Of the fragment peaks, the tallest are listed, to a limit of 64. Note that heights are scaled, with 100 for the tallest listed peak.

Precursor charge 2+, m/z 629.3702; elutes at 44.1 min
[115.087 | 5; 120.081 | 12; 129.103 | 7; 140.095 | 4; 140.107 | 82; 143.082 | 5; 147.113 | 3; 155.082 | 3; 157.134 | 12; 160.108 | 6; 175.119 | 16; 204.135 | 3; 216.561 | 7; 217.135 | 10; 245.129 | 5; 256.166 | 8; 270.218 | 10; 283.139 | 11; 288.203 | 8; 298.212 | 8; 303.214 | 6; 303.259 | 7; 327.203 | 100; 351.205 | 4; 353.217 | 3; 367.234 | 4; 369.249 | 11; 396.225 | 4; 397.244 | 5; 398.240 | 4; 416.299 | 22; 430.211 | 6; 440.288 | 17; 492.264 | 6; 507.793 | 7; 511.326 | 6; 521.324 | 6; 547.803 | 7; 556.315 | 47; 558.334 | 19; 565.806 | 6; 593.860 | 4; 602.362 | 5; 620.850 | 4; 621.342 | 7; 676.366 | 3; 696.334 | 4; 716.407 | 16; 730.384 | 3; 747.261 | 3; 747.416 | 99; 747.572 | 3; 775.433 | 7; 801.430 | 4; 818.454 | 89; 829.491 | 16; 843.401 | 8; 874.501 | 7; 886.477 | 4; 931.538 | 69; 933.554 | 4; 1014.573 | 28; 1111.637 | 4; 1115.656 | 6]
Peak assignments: [(175.119, "y1 +R"), (303.214, "y2 +K"), (521.324, "y4 +FA"), (747.416, "y6 +PE"), (818.454, "y7 +A"), (931.538, "y8 +L"), (1115.656, "y9 +K(+56.03)"), (558.334, "y9(2+)"), (143.082, "b2 +AA"), (327.203, "b3 +K(+56.03)"), (440.288, "b4 +L"), (511.326, "b5 +A"), (256.166, "b5(2+)"), (730.384, "y6-17"), (801.430, "y7-17"), (115.087, "a2"), (270.218, "internal K(+56.03)L-28"), (298.212, "internal K(+56.03)L"), (369.249, "internal AK(+56.03)L"), (120.081, "F immonium")]
Peptide: AAK(+56.03)LAPEFAKR (prob. 0.90)
Elemental formula: C58H96N16O15; Precursor error: +1.4 ppm; Matched intensity: 54%; Bonds covered: 7 of 10; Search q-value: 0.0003; Protein match: Peroxiredoxin-6 (PRDX6, P30041); Position in protein: 54-64; Precursor neutral mass: 1256.726 Da

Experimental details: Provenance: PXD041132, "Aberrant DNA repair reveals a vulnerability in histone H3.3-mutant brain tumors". Species sampled: Homo sapiens. The study asks how pediatric glioma histone H3.3 mutations (K27M, G34R, G34V) affect histone modifications alongside aberrant DNA repair. U2OS cells expressing SNAP-tagged wild-type or mutant H3.3 were extracted, and histone bands were profiled for post-translational modifications by label-free LC-MS/MS, with solvent blanks included. Sample conditions: strain: U2OS; material: cells (histone gel bands from total extract). The enzyme used for digestion was trypsin. Spectra from Q Exactive HF, fragmentation method HCD.